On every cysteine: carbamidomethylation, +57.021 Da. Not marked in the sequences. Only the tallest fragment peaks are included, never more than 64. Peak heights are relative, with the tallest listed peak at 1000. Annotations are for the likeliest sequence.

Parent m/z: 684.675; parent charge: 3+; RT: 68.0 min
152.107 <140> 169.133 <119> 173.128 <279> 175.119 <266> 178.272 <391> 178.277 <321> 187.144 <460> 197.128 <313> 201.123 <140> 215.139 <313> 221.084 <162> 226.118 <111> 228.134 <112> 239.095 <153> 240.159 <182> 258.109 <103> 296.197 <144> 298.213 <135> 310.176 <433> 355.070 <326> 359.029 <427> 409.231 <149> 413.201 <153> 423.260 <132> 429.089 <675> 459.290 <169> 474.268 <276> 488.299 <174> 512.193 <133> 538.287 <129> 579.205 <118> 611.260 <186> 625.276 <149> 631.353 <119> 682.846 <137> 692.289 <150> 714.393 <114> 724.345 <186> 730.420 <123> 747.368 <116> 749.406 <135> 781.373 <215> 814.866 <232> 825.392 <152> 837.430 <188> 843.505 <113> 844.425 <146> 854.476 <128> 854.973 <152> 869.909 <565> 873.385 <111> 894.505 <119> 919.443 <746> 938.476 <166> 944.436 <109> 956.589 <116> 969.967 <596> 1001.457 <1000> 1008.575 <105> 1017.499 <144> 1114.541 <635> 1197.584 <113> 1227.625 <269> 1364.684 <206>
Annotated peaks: int. TV-28 (173.128), a2 (187.144), b2-18 (197.128), int. TV (201.123), b2 (215.139), b3-18 (296.197), y2 (310.176), b7^2+ (413.201), y3 (423.260), int. NMEH (512.193), y4 (538.287), y11^2+ (682.846), y12^2+ (747.368), y6 (781.373), b7 (825.392), y14^2+ (869.909), y15^2+ (919.443), b8 (938.476), y7 (944.436), y16^2+ (969.967), y8 (1001.457), y9 (1114.541), y10 (1227.625), y11 (1364.684)
Peptide: LTVNMEHLIGYNEDIYK - 0.99
Modifications: none
Elemental formula: C92H142N22O29S
Cleavages seen: 13 of 16
Species: Saccharomyces cerevisiae
Precursor neutral mass: 2051.003 Da
Specificity: one end was not made by the enzyme
Stretches of unproven order: N4-M5, N12-E13, Y16-K17

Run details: Source species: Saccharomyces cerevisiae. Sample conditions: run type: fraction series; material: purified MCM2-7 double hexamer-Sld3/Sld7 protein complex; treatment: BS3 crosslinking; dose: 5 mM BS3; extract: tryptic peptides, size exclusion enriched crosslinked peptides; fraction: SEC fraction 9. The protease here was trypsin. The mass spectrometer used for acquisition was Orbitrap Fusion Lumos.